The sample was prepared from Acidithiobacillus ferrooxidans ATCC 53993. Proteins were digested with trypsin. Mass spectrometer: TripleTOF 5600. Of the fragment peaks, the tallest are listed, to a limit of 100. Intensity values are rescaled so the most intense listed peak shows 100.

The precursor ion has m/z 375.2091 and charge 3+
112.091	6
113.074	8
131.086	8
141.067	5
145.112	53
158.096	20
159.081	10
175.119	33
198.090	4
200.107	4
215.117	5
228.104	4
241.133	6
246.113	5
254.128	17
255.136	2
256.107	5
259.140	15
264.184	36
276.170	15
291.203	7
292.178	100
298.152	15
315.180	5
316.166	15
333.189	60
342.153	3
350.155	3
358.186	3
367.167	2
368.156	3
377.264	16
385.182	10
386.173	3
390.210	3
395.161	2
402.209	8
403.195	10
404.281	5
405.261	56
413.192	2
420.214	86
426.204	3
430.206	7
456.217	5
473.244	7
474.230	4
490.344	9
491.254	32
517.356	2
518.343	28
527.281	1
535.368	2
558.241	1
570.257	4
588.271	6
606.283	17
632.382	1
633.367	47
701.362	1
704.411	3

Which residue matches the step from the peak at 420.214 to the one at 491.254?
The gap amounts to 71.040; the matching residue is alanine (A) at residue mass 71.037.

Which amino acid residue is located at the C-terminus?
R (arginine).

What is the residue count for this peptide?
A total of 9 residues.

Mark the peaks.
175.119 is y1 +R | 276.170 is y2 +T | 333.189 is y3 +G | 420.214 is y4 +S | 491.254 is y5 +A | 606.283 is y6 +D | 292.178 is b1 +(itraq4)-F | 405.261 is b2 +L | 518.343 is b3 +L | 633.367 is b4 +D | 704.411 is b5 +A | 259.140 is y2-NH3 | 315.180 is y3-H2O | 316.166 is y3-NH3 | 402.209 is y4-H2O | 403.195 is y4-NH3 | 473.244 is y5-H2O | 474.230 is y5-NH3 | 588.271 is y6-H2O | 701.362 is y7-H2O | 264.184 is a1 | 377.264 is a2 | 490.344 is a3

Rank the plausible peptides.
(itraq4)-FLLDASGTR
Probability: 99%